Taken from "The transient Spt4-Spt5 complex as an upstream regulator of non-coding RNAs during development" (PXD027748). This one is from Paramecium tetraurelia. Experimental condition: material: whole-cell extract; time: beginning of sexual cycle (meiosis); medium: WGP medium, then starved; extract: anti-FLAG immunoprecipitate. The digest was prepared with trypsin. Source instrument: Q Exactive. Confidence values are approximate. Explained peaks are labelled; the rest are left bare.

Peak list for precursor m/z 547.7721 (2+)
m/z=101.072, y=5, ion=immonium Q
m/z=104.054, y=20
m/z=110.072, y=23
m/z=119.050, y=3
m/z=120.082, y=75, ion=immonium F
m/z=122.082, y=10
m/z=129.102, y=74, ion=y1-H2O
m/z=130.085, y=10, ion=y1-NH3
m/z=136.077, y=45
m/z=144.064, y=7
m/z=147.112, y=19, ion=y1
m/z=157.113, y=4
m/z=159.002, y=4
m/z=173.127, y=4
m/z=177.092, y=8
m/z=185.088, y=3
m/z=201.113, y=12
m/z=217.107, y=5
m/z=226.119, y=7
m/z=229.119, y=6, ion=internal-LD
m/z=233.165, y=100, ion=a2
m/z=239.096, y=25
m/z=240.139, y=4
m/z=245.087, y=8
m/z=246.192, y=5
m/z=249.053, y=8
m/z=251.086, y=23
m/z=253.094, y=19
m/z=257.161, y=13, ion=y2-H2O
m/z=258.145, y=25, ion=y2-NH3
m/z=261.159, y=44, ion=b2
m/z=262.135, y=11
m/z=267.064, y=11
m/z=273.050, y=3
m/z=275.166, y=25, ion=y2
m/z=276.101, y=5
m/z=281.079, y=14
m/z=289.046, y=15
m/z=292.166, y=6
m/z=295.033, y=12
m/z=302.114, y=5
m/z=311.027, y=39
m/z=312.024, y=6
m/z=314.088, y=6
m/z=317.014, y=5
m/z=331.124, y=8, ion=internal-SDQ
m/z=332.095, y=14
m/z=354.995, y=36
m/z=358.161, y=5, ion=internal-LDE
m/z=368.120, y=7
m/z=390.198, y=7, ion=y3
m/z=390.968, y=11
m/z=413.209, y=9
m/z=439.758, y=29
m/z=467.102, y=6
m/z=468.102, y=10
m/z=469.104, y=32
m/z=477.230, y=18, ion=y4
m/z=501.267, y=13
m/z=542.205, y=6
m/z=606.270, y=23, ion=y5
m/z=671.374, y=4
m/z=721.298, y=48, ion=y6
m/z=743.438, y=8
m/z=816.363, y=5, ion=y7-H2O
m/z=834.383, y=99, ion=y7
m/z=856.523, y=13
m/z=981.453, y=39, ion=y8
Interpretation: IFLDESDQK
Conf.: firm, 99%
Alternative assignments: -
Modified residues: none
Precursor mass error: +0.4 ppm
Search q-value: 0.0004
Residues the ladder does not order: none